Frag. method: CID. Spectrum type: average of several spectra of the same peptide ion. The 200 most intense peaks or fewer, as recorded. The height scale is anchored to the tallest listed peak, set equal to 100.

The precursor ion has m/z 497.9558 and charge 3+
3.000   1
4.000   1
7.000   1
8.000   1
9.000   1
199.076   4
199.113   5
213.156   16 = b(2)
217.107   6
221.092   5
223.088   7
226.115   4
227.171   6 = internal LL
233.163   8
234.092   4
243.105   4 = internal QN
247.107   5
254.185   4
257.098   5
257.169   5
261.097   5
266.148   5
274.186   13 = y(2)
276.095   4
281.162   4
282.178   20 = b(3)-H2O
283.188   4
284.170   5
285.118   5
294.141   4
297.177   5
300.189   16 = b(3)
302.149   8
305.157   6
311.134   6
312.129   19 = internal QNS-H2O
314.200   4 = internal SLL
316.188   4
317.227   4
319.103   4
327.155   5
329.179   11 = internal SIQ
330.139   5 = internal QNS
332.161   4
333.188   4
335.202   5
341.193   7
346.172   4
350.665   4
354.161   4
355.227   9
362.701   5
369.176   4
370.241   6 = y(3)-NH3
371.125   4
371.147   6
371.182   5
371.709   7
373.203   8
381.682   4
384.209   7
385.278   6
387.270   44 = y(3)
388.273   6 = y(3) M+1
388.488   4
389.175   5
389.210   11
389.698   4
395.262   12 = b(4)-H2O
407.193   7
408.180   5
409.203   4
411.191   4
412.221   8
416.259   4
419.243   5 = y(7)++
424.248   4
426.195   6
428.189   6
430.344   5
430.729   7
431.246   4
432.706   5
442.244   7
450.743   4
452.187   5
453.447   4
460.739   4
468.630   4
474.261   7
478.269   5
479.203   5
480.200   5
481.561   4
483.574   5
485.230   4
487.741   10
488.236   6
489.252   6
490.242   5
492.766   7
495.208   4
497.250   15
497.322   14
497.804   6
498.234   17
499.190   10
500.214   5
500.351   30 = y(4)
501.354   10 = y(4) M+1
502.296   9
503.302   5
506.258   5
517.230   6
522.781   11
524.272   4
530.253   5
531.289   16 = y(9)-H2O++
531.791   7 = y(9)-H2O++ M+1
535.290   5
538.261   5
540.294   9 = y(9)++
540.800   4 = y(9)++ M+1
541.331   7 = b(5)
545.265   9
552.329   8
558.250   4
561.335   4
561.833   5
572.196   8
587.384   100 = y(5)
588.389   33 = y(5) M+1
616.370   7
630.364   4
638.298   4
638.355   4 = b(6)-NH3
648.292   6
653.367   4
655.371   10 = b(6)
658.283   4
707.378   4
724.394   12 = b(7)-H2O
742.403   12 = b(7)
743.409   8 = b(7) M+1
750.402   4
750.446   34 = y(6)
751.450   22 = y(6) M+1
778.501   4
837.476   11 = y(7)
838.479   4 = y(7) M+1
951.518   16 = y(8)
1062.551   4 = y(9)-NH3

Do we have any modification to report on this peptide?
No modification to report.

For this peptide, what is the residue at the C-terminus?
Arginine (R)

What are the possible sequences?
IVSIQNSYSLLVR
Confidence: 99%

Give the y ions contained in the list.
y2, y3, y4, y5, y6, y7, y8 and y9.

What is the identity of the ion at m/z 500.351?
The peak at m/z 500.351 is assigned to y(4), which represents the last 4 residues (LLVR), charge 1+.